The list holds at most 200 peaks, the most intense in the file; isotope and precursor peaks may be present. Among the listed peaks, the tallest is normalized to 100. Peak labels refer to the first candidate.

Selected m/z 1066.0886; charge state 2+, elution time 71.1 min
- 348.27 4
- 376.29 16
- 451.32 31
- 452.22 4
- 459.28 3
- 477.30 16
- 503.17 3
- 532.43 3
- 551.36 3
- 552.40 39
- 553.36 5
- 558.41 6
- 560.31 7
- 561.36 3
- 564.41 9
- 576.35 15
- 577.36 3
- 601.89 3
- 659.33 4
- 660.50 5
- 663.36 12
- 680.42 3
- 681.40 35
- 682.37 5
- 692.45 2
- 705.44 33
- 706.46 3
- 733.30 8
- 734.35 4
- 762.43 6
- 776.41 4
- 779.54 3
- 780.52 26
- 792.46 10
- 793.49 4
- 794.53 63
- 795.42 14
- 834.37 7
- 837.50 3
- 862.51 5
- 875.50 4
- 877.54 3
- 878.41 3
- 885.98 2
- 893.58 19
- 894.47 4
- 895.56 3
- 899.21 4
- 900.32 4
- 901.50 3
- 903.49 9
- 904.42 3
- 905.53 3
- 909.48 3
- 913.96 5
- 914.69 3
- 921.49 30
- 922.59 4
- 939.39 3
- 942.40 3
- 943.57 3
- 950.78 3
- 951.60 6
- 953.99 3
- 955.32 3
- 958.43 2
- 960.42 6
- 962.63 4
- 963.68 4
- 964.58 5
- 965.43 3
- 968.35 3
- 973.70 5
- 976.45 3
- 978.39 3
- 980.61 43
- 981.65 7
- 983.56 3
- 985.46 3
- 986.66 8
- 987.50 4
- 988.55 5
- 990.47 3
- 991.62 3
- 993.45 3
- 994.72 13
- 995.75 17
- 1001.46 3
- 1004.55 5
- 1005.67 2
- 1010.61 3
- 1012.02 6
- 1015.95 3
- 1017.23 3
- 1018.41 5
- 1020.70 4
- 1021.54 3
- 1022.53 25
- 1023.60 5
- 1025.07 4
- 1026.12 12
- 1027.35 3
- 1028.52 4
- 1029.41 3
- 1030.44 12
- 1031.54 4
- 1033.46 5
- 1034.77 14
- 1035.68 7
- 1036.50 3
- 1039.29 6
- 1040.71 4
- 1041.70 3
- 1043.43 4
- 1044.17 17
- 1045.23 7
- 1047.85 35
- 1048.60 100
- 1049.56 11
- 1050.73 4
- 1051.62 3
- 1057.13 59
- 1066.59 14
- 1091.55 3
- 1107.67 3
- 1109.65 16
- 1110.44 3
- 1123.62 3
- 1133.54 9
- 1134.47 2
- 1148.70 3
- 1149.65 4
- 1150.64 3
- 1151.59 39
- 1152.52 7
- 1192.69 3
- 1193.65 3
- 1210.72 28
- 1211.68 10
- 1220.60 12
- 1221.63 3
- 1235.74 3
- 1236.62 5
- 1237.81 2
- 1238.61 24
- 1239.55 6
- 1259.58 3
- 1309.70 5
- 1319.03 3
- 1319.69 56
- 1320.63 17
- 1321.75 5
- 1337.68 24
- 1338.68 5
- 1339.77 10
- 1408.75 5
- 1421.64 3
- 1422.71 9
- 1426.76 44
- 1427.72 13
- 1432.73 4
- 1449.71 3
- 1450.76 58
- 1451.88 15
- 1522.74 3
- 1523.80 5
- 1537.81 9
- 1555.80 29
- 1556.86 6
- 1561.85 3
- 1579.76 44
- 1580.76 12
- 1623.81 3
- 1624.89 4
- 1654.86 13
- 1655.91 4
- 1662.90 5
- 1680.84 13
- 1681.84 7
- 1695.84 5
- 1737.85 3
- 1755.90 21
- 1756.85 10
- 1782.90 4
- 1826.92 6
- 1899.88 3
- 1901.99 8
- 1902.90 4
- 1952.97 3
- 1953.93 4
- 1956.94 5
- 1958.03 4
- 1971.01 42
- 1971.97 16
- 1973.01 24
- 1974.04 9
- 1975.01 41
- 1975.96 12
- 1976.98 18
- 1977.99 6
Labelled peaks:
451.32 y1 +K(+304.21)
552.40 y2 +T
681.40 y3 +E
794.53 y4 +L
893.58 y5 +V
980.61 y6 +S
1109.65 y7 +E
1210.72 y8 +T
1339.77 y9 +E
1426.76 y10 +S
1555.80 y11 +E
1654.86 y12 +V
1755.90 y13 +T
376.29 b1 +(+304.21)-A
477.30 b2 +T
576.35 b3 +V
705.44 b4 +E
792.46 b5 +S
921.49 b6 +E
1022.53 b7 +T
1151.59 b8 +E
1238.61 b9 +S
1337.68 b10 +V
1450.76 b11 +L
1579.76 b12 +E
1680.84 b13 +T
663.36 y3-H2O
962.63 y6-H2O
1192.69 y8-H2O
1193.65 y8-NH3
1408.75 y10-H2O
1537.81 y11-H2O
459.28 b2-H2O
558.41 b3-H2O
903.49 b6-H2O
1004.55 b7-H2O
1133.54 b8-H2O
1220.60 b9-H2O
1319.69 b10-H2O
1432.73 b11-H2O
1561.85 b12-H2O
1662.90 b13-H2O
348.27 a1
1057.13 prec-H2O++
452.22 y1 isotope
553.36 y2 isotope
577.36 b3 isotope
682.37 y3 isotope
706.46 b4 isotope
793.49 b5 isotope
795.42 y4 isotope
894.47 y5 isotope
904.42 b6-H2O isotope
922.59 b6 isotope
981.65 y6 isotope
1005.67 b7-H2O isotope
1023.60 b7 isotope
1134.47 b8-H2O isotope
1152.52 b8 isotope
1211.68 y8 isotope
1221.63 b9-H2O isotope
1239.55 b9 isotope
1320.63 b10-H2O isotope
1338.68 b10 isotope
1427.72 y10 isotope
1451.88 b11 isotope
1556.86 y11 isotope
1580.76 b12 isotope
1655.91 y12 isotope
1681.84 b13 isotope
1756.85 y13 isotope
Ranked matches: {"(+304.21)-ATVESETESVLETK(+304.21)": "99%"}
Mods: a TMTpro tag on the N-terminus and a TMTpro tag on K14; Formula: C79[13C]14H157N17[15N]4O34; Mass error: +3.5 ppm; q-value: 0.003; From protein: Ankyrin 2, isoform U (Ank2, M9MRX4); Protein positions: 1879-1892; Measured neutral mass: 2130.163 Da; Order not fixed by the main ion series: none

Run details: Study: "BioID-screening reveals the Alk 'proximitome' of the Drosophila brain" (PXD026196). Species sampled: Drosophila melanogaster. The study maps proteins in proximity to the receptor tyrosine kinase Alk in the Drosophila larval brain by in vivo proximity labelling with BirA*, TurboID and miniTurbo fused to endogenous Alk via CRISPR/Cas9 knock-in. Biotinylated proteins were enriched on streptavidin and quantified by multiplexed TMTpro LC-MS/MS against control brains. Experimental condition: material: larval brain; extract: streptavidin pull-down of biotinylated proteins. Peptides were generated by digestion with trypsin. MS instrument: Orbitrap Fusion Lumos | fragmentation: CID. Fragment m/z values are accurate only to about 0.5.